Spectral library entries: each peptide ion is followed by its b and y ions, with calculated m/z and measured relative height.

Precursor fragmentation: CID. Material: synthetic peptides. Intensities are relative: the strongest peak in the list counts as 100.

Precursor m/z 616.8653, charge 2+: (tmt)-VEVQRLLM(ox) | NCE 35
{534.342, 100} b7++
{458.281, 50} b2+
{421.258, 45} b5++
{477.800, 42} b6++
{775.449, 33} y6+
{904.492, 33} y7+
{329.239, 27} b1+
{557.350, 18} b3+
{685.408, 15} b4+
{841.509, 10} b5+
{548.323, 9} y4+
{676.381, 8} y5+
{1067.677, 8} b7+
{279.137, 7} y2+
{392.221, 3} y3+
{954.593, 3} b6+

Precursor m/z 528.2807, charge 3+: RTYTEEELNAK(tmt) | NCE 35
{511.743, 100} b8++
{604.283, 66} b10++
{376.276, 62} y1+
{561.356, 33} y3+
{568.765, 32} b9++
{447.313, 31} y2+
{522.267, 31} b4+
{909.395, 23} b7+
{455.201, 21} b7++
{281.182, 10} y3++
{651.310, 8} b5+
{337.724, 6} y4++
{402.245, 5} y5++
{1022.479, 5} b8+
{466.766, 4} y6++
{713.867, 4} y10++
{780.352, 4} b6+
{421.219, 3} b3+
{674.440, 3} y4+
{390.680, 2} b6++
{581.811, 2} y8++
{663.343, 2} y9++
{326.158, 1} b5++

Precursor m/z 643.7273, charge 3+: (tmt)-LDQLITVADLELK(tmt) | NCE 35
{376.276, 100} y1+
{489.360, 57} y2+
{618.402, 38} y3+
{846.513, 28} y5+
{812.508, 18} b5+
{1012.624, 9} b7+
{1198.688, 7} b9+
{458.281, 5} b2+
{913.556, 5} b6+
{731.486, 4} y4+
{1083.661, 4} b8+
{508.813, 3} y7++
{586.340, 3} b3+
{615.879, 3} y9++
{699.424, 3} b4+
{917.551, 3} y6+
{559.337, 2} y8++
{245.184, 1} y2++
{343.254, 1} b1+
{366.247, 1} y4++
{459.279, 1} y6++

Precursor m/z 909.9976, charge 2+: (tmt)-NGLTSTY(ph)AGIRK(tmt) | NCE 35
{376.276, 100} y1+
{702.482, 46} y4+
{773.519, 43} y5+
{1443.719, 41} b11+
{514.319, 39} b3+
{1305.677, 32} y9+
{401.235, 30} b2+
{615.366, 29} b4+
{532.377, 26} y2+
{1117.597, 26} y7+
{1204.629, 26} y8+
{344.213, 24} b1+
{738.395, 23} y11++
{1475.782, 21} y11+
{803.446, 20} b6+
{722.363, 16} b11++
{1016.549, 16} y6+
{602.818, 15} y8++
{709.884, 14} y10++
{1046.476, 14} b7+
{1174.534, 14} b9+
{1287.618, 13} b10+
{645.461, 10} y3+
{1418.761, 10} y10+
{653.342, 5} y9++

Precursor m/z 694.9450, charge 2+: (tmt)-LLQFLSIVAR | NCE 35
{1046.636, 100} y9+
{933.552, 70} y8+
{343.254, 61} b1+
{584.397, 58} b3+
{805.493, 50} y7+
{456.338, 44} b2+
{731.465, 39} b4+
{931.581, 35} b6+
{844.549, 29} b5+
{658.425, 26} y6+
{1143.734, 24} b8+
{1214.771, 24} b9+
{545.341, 20} y5+
{1044.666, 18} b7+
{458.309, 7} y4+
{345.224, 5} y3+
{246.156, 3} y2+
{523.821, 2} y9++

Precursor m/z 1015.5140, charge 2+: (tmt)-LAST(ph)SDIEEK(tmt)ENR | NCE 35
{997.480, 100} b7+
{1146.632, 59} y7+
{884.396, 49} b6+
{1348.691, 47} y9+
{775.462, 28} y4+
{904.505, 27} y5+
{414.291, 21} b2+
{1255.566, 15} b9+
{343.254, 13} b1+
{1033.548, 13} y6+
{844.391, 9} y12++
{1126.523, 9} b8+
{501.323, 8} b3+
{871.437, 7} b11++
{1261.659, 7} y8+
{1741.866, 7} b11+
{769.369, 6} b5+
{573.819, 5} y7++
{928.458, 5} b12++
{682.337, 4} b4+
{765.356, 4} y10++
{1687.774, 4} y12+
{674.849, 3} y9++
{806.915, 3} b10++
{1616.737, 3} y11+
{418.204, 2} y3+
{631.333, 2} y8++
{808.872, 2} y11++
{1855.909, 2} b12+
{289.162, 1} y2+